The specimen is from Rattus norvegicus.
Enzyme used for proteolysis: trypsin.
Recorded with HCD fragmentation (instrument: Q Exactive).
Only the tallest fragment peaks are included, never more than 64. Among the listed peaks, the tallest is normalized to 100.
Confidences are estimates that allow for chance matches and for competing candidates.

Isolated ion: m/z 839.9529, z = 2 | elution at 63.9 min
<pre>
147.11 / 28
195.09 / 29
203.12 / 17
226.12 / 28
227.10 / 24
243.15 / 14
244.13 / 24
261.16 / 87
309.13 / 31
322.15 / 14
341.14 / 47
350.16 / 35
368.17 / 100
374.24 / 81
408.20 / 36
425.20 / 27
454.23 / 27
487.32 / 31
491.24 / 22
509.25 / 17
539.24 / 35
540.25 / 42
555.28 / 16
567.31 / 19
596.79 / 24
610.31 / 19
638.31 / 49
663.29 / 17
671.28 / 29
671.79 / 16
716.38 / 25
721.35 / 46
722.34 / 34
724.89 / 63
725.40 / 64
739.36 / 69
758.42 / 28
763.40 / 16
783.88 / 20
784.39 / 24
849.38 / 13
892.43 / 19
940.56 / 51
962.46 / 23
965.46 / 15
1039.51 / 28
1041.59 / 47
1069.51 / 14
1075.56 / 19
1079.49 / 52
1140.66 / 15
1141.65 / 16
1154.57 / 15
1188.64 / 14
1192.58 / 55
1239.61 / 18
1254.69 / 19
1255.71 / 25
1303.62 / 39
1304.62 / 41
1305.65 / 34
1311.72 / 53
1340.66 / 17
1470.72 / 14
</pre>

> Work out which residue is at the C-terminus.
Lysine, symbol K.

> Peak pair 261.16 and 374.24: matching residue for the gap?
The two peaks differ by 113.08; this matches leucine or isoleucine (L/I), residue mass 113.08.

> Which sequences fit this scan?
MVHGNVTPENIILNK
Conf.: almost certain

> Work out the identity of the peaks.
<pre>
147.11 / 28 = y(1)
195.09 / 29 = int HG
203.12 / 17 = a(2)
226.12 / 28 = n/a
227.10 / 24 = int PE
243.15 / 14 = y(2)-H2O
244.13 / 24 = y(2)-NH3
261.16 / 87 = y(2)
309.13 / 31 = int HGN
322.15 / 14 = n/a
341.14 / 47 = int PEN
350.16 / 35 = b(3)-H2O
368.17 / 100 = b(3)
374.24 / 81 = y(3)
408.20 / 36 = int VHGN
425.20 / 27 = b(4)
454.23 / 27 = int PENI
487.32 / 31 = y(4)
491.24 / 22 = n/a
509.25 / 17 = n/a
539.24 / 35 = b(5)
540.25 / 42 = b(10)^2
555.28 / 16 = n/a
567.31 / 19 = int PENII
596.79 / 24 = b(11)^2
610.31 / 19 = a(6)
638.31 / 49 = b(6)
663.29 / 17 = n/a
671.28 / 29 = n/a
671.79 / 16 = n/a
716.38 / 25 = y(13)-NH3^2
721.35 / 46 = b(7)-H2O
722.34 / 34 = n/a
724.89 / 63 = y(13)^2
725.40 / 64 = y(13)^2+i
739.36 / 69 = b(7)
758.42 / 28 = n/a
763.40 / 16 = n/a
783.88 / 20 = n/a
784.39 / 24 = n/a
849.38 / 13 = n/a
892.43 / 19 = n/a
940.56 / 51 = n/a
962.46 / 23 = n/a
965.46 / 15 = b(9)
1039.51 / 28 = n/a
1041.59 / 47 = y(9)
1069.51 / 14 = n/a
1075.56 / 19 = n/a
1079.49 / 52 = b(10)
1140.66 / 15 = y(10)
1141.65 / 16 = n/a
1154.57 / 15 = n/a
1188.64 / 14 = n/a
1192.58 / 55 = b(11)
1239.61 / 18 = n/a
1254.69 / 19 = y(11)
1255.71 / 25 = n/a
1303.62 / 39 = n/a
1304.62 / 41 = n/a
1305.65 / 34 = b(12)
1311.72 / 53 = y(12)
1340.66 / 17 = n/a
1470.72 / 14 = n/a
</pre>

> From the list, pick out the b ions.
b3, b4, b5, b6, b7, b9, b10, b11 and b12.

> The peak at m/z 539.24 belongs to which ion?
The peak at m/z 539.24 is b(5): the first 5 residues (MVHGN), charge 1+.

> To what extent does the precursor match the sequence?
The mass error is +2.4 ppm, as the calculated m/z is 839.9509.

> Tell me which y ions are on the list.
y1, y2, y3, y4, y9, y10, y11, y12 and y13.